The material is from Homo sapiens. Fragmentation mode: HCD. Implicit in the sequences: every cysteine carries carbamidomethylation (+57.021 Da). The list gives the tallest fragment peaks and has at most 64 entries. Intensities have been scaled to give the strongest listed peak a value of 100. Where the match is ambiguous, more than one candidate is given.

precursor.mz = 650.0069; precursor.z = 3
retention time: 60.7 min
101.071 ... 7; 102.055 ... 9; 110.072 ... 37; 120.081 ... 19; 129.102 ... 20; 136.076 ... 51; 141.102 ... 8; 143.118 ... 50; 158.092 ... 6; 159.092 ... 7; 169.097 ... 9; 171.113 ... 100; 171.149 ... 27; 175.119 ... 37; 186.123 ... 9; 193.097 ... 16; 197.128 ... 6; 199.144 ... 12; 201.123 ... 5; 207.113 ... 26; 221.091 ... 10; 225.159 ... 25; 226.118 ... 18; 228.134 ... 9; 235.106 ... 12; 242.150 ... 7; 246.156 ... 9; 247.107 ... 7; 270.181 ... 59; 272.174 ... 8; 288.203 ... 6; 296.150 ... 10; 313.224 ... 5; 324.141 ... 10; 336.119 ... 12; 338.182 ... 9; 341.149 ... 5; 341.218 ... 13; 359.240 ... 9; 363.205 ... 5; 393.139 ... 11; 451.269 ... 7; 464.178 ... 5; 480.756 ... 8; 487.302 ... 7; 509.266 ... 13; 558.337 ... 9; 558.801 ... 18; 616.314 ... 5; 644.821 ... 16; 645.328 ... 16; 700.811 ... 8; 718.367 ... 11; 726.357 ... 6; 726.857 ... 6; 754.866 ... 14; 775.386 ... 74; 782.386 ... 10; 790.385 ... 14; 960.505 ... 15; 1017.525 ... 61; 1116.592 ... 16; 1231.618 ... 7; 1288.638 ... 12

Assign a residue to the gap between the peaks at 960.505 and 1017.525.
The spacing comes out at 57.020. That corresponds to glycine (G), residue mass 57.021.

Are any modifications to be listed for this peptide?
No reportable modification.

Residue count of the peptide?
It has 20 residues.

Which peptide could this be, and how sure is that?
VAVVAGYGDVGKGCAQALRG, secure

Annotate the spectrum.
imm. Q at 101.071, imm. Y at 136.076, a2 at 143.118, b2 at 171.113, internal VV-CO at 171.149, internal GK at 186.123, internal GY-CO at 193.097, internal VV at 199.144, internal GY at 221.091, internal VAG at 228.134, b3 at 270.181, internal YGD at 336.119, internal AVVA at 341.218, internal GYGD at 393.139, y9++ at 480.756, y10++ at 509.266, b12++ at 558.801, y12++ at 616.314, y13++ at 644.821, y13++ M+1 at 645.328, y14++ at 726.357, y14++ M+1 at 726.857, y15++ at 754.866, y7 at 775.386, y16++ at 790.385, y9 at 960.505, y10 at 1017.525, y12 at 1231.618, y13 at 1288.638

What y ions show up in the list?
y7, y9, y10, y12, y13, y14, y15 and y16.

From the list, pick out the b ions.
b2, b3 and b12.

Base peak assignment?
m/z 171.113 is labelled b2, which refers to the first 2 residues (VA), charge 1+.